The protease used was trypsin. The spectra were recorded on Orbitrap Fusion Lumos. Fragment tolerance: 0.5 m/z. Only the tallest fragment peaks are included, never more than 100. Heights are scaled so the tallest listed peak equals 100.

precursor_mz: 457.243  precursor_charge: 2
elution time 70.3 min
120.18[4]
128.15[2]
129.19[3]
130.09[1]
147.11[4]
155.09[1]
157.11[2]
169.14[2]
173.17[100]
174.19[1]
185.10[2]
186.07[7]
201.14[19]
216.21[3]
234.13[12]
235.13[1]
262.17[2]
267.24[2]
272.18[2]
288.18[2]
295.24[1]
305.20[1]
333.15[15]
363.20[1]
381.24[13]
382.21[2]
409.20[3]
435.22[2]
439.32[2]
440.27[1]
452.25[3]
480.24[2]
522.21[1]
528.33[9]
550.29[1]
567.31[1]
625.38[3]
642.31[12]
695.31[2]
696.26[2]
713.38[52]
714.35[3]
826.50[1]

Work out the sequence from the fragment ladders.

The 2+ precursor at m/z 457.243 corresponds to a neutral mass of 912.471 Da.

y fragments, read from the C-terminus, starting with one water and one proton (19.018):
y1 147.11: +128.09 = K/Q
y2 234.13: +87.02 = S
y3 381.24: +147.11 = F
y4 528.33: +147.09 = F
y5 642.31: +113.98 = N
y6 713.38: +71.07 = A
End of the y ladder to MH+: 200.10 = a gap that could be A + E, or L/I + S, or T + V

What the steps support is <200.10>ANFFS(K/Q); they leave the rest open.

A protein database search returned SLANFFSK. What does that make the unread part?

200.10 = SL (calculated 200.116)
Calculated mass 912.471 Da; observed 912.471 Da.

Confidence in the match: confident
Matched peaks:
imm(F)	120.18
y1-H2O+	129.19
y1+	147.11
a2+	173.17
b2+	201.14
y2-H2O+	216.21
y2+	234.13
y3+	381.24
y3+ M+1	382.21
y4+	528.33
y5-NH3+	625.38
y5+	642.31
y6-NH3+	696.26
y6+	713.38
y6+ M+1	714.35